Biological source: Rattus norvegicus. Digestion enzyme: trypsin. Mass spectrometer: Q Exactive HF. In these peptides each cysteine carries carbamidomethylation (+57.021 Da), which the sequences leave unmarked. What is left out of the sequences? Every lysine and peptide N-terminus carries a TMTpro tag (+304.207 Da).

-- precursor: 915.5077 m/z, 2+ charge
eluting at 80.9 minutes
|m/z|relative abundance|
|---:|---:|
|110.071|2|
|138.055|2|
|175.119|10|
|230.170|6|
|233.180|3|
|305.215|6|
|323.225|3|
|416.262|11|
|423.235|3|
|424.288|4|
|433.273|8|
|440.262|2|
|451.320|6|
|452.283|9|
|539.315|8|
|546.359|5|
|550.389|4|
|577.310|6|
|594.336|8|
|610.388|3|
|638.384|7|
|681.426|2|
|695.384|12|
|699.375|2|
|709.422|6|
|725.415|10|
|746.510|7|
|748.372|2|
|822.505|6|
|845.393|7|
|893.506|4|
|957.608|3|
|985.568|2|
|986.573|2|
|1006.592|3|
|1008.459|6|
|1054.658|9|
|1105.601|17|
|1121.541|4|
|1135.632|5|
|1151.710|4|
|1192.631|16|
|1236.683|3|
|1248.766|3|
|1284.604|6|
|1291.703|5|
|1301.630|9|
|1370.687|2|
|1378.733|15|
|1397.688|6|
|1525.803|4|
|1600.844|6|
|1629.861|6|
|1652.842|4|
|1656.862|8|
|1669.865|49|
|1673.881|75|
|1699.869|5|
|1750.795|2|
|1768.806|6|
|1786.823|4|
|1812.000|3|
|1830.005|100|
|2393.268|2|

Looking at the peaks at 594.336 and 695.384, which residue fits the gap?
The spacing comes out at 101.048. That corresponds to threonine (T), residue mass 101.048.

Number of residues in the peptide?
Residues: 15.

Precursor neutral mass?
The calculation (m/z − 1.00728) × 2 returns 1829.001 Da.

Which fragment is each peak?
y1 +R 175.12
y4 +PPA 440.26
y6 +PG 594.34
y7 +T 695.38
y11 1105.60
y12 +S 1192.63
y13 +V 1291.70
y14 +S 1378.73
b1 +F 452.28
b2 +S 539.32
b3 +V 638.38
b4 +S 725.42
b6 +PA 893.51
b7 +L 1006.59
b8 +E 1135.63
b9 +T 1236.68
y4-17 423.24
y6-17 577.31
a1 424.29
a3 610.39
precursor 1830.01
whole tag 305.22

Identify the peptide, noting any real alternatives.
FSVSPALETPGPPAR (confidence 0.99)

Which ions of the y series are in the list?
y1, y4, y6, y7, y11, y12, y13 and y14.

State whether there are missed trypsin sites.
Zero missed sites.